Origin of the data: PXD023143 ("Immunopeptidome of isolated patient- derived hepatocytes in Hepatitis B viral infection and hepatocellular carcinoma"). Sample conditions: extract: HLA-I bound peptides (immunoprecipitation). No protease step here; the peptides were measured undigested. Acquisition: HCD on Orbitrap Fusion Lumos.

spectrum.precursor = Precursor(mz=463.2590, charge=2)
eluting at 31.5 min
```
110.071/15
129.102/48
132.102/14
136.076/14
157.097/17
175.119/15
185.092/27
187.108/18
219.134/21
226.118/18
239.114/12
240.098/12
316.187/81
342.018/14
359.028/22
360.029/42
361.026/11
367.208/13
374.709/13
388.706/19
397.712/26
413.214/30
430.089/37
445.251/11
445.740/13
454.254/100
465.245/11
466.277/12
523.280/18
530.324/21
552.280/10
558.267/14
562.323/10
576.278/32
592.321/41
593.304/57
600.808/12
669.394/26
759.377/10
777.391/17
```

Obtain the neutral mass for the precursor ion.
Taking the proton mass 1.00728 off the m/z and then multiplying by 2 gives 924.503 Da.

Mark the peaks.
m/z 132.102: y(1) +I
m/z 219.134: y(2) +S
m/z 316.187: y(3) +P
m/z 669.394: y(6) +KPQ
m/z 397.712: b(7)++
m/z 239.114: b(2)-H2O
m/z 240.098: b(2)-NH3
m/z 367.208: b(3)-H2O
m/z 465.245: b(4)-NH3
m/z 592.321: b(5)-H2O
m/z 593.304: b(5)-NH3
m/z 777.391: b(7)-NH3
m/z 388.706: b(7)-H2O++
m/z 454.254: parent-H2O++
m/z 157.097: int. PS-CO
m/z 185.092: int. PS
m/z 226.118: int. PQ

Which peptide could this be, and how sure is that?
QQKPQPSI
Reliability: confident, 99%

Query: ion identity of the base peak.
m/z 454.254 = parent-H2O++; the whole peptide after loss of water.

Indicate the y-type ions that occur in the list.
y1, y2, y3 and y6.

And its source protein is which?
SR-related and CTD-associated factor 8 (SCAF8, Q9UPN6), residues 214 to 221.